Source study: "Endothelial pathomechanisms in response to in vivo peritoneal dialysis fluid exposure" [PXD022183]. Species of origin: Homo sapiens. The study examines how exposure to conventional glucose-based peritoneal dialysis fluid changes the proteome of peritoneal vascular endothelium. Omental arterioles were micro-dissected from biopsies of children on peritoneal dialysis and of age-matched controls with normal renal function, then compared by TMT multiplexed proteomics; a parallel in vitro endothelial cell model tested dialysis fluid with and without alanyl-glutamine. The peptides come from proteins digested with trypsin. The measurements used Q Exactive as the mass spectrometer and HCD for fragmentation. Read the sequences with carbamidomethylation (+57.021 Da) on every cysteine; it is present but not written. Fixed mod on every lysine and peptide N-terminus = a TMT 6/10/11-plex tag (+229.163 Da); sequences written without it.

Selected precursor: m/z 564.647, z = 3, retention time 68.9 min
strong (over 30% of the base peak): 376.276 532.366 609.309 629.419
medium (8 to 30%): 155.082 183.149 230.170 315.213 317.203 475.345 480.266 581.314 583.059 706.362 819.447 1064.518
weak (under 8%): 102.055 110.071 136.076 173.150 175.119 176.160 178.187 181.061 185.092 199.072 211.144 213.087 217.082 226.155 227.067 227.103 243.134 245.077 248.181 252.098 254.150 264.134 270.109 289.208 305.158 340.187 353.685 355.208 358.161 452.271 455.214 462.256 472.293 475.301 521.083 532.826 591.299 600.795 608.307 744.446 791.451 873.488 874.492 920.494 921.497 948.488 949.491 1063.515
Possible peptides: {"SYEPLEDPGVK": "99%"}
Elemental formula: C71[13C]8H124N14[15N]2O24
Calculated mass: 1690.9183 Da
Protein: Transaldolase (TALDO1, P37837)
Location: 205-215
Precursor neutral mass: 1690.919 Da
Explained peaks:
ion	m/z
imm E	102.055
imm Y	136.076
int(PG)	155.082
int(PL-CO)	183.149
int(DP-CO)	185.092
int(PL)	211.144
int(DP)	213.087
int(ED-CO)	217.082
int(ED-H2O)	227.067
int(EP)	227.103
tag ion	230.170
int(LE)	243.134
int(ED)	245.077
int(PGV)	254.150
int(DPG)	270.109
a1+	289.208
y4++	315.213
b1+	317.203
int(EPL)	340.187
int(LED)	358.161
y1+	376.276
a2+	452.271
int(PLED)	455.214
b2-H2O+	462.256
y2+	475.345
b2+	480.266
y3+	532.366
a3+	581.314
b3-H2O+	591.299
b3+	609.309
y4+	629.419
b4+	706.362
y5+	744.446
a5+	791.451
b5+	819.447
y6+	873.488
a6+	920.494
b6+	948.488
b6+ isotope	949.491
b7+	1063.515